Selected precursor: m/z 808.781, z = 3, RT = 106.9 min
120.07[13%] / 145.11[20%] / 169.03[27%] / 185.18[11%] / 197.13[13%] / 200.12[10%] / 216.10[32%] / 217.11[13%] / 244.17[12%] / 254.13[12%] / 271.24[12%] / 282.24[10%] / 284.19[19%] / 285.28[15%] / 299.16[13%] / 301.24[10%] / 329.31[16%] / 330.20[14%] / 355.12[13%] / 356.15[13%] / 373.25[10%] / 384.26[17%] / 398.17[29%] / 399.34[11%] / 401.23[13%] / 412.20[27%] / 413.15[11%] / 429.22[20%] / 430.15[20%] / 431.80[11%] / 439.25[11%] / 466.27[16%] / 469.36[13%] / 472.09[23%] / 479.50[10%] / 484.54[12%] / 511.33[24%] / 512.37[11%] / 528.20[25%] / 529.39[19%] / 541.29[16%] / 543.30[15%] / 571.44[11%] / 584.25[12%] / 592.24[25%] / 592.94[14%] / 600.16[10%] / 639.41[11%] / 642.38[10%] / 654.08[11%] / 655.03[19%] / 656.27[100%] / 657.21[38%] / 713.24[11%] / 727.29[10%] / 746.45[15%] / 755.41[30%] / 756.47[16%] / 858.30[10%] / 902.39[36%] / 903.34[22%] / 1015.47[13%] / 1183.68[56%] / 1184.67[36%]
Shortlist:
1. SGALTVSEIAAAGLPAIFVPFQHK: 80%
2. SGALTVSEIAAAGLPALFVPFQHK: 20%
Mass alone cannot separate the I and L versions.
Observed mass: 2423.321 Da
Fragment assignments, assuming the first:
120.07	F immonium
145.11	b2
216.10	b3
284.19	y2
412.20	y3
511.33	b6-H2O
512.37	b6-H2O 13C
541.29	y4-H2O
656.27	y5
657.21	y5 13C
713.24	y13²⁺
755.41	y6
756.47	y6 13C
902.39	y7
903.34	y7 13C
1015.47	y8
1183.68	y10
1184.67	y10 13C

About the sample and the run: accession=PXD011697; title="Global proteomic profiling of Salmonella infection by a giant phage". The sample derives from Salmonella phage SPN3US. Experimental condition: material: cells; medium: M9CA medium with glucose. Proteolysis: trypsin. Mass spectrometer: Orbitrap Fusion Lumos. Fragment m/z values are accurate only to about 0.5.